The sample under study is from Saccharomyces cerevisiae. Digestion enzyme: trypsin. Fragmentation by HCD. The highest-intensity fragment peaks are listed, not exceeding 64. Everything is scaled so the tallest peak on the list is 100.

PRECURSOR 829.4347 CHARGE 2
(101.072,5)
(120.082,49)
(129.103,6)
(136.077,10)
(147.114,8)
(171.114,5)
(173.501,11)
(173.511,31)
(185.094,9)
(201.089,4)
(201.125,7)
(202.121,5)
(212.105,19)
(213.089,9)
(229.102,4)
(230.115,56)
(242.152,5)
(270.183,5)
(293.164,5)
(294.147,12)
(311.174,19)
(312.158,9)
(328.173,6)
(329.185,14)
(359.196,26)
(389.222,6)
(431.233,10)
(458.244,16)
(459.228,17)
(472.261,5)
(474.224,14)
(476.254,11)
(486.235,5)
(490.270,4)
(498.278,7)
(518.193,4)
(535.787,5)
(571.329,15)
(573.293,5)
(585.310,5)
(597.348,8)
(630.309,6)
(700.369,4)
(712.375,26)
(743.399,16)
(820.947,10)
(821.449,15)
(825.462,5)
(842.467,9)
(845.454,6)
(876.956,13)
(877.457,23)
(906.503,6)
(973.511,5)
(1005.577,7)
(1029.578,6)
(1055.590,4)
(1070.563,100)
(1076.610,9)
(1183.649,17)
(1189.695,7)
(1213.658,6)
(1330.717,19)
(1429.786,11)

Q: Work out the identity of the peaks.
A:
y1 147.114
y3 359.196
y4 474.224
y5 573.293
y7 743.399
y8 842.467
b2 213.089
b3 312.158
b4 459.228
y1-H2O 129.103
b3-H2O 294.147
a2 185.094
a4 431.233
internal VGL 270.183
imm. Q 101.072
imm. F 120.082

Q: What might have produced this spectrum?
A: [Gln->pyro-Glu]-QTVFLPM[Oxidation]VGLVDPDK
Certainty: good
Next best: [Gln->pyro-Glu]-QTVFLP[Oxidation]MVGLVDPDK [speculative]
The doubt is over which residue is modified.

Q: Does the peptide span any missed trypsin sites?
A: Missed sites: 0.

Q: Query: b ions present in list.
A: b2, b3 and b4.

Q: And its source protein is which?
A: 26S proteasome regulatory subunit 6A (RPT5, P33297), residues 125 to 139.

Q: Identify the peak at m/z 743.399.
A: The peak at m/z 743.399 is y7: the last 7 residues (GLVDPDK), charge 1+.